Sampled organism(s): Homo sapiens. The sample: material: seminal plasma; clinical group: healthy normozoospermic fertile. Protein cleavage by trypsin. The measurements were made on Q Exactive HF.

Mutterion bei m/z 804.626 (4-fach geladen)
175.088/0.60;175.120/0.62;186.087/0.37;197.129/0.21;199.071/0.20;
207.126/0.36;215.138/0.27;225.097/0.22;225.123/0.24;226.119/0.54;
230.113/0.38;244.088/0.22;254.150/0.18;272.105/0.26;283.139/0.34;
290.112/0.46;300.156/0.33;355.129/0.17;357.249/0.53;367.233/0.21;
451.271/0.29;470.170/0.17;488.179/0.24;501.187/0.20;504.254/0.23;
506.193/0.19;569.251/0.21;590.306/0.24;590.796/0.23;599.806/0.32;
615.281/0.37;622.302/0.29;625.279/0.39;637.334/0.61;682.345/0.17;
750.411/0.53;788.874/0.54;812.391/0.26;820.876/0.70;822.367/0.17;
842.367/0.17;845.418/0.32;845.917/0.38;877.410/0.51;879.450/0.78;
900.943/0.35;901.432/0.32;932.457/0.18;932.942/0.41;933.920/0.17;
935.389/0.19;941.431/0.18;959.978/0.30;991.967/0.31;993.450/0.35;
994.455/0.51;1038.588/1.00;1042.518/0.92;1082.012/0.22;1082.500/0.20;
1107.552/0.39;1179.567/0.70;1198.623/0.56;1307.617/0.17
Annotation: 175.120: y1, 199.071: b2-H2O, 283.139: internal-PQG, 300.156: internal-ELG, 451.271: y3, 488.179: b4-H2O, 506.193: b4, 637.334: y5, 750.411: y6, 788.874: y13-CH4SO^2, 820.876: y13^2, 845.418: y14-CH4SO^2, 845.917: y14-CH4SO^2 iso1, 877.410: y14^2, 879.450: y7, 932.457: y15-H2O^2, 932.942: y15-NH3^2, 935.389: b8, 941.431: y15^2, 991.967: y16^2, 1042.518: y8, 1179.567: y9, 1307.617: y10
What it could be:
- ESSW[+15.9949]PQGFGQLTQLGM[+15.9949]EQHYELGEYIR | likely